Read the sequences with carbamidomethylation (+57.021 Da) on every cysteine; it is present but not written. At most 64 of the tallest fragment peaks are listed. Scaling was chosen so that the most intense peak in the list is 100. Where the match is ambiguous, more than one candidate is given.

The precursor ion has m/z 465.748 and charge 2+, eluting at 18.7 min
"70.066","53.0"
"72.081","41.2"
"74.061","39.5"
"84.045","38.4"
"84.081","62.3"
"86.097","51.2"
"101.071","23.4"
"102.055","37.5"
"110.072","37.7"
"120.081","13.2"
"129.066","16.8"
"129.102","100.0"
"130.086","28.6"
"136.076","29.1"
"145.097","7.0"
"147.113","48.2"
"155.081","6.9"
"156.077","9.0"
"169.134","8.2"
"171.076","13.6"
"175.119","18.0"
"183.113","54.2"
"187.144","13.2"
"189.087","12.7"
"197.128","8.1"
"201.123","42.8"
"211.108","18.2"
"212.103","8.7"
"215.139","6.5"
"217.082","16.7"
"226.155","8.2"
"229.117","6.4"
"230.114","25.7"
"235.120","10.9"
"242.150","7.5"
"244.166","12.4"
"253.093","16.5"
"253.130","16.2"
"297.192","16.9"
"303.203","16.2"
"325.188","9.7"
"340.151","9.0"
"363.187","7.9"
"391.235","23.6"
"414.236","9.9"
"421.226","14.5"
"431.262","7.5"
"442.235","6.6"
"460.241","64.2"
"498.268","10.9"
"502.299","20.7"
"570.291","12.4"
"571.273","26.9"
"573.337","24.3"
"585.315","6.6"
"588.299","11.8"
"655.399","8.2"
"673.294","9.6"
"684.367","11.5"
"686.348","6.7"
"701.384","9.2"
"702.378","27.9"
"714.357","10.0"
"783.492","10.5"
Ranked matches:
1. AGTLQPSEK (prob. 0.98)
PTMs: none; Formula: C39H67N11O15; Matched intensity: 51%; Backbone bonds with an ion: 6 of 8; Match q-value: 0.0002; Source protein: Cyclin-dependent kinase-like 5 (Cdkl5, Q3UTQ8); Taxon: Mus musculus; Observed mass: 929.481 Da
Marked peaks: 70.066: imm(P); 74.061: imm(T); 84.045: imm(E-H2O); 84.081: imm(K-NH3); 86.097: imm(L/I); 101.071: a2; 102.055: imm(E); 129.066: b2; 129.102: y1-H2O; 130.086: y1-NH3; 147.113: y1; 212.103: b3-H2O; 230.114: b3; 325.188: b4-H2O; 363.187: y3; 421.226: y8-H2O^2; 460.241: y4; 570.291: y5-H2O; 571.273: y5-NH3; 588.299: y5; 701.384: y6

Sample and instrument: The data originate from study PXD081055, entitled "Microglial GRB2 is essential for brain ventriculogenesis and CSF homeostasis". The specimen is from Mus musculus. Conditions of this sample: material: whole brain; genotype: wild type (Grb2 fl/fl control). Proteolysis: trypsin. Precursors were fragmented using HCD; instrument: Q Exactive Plus.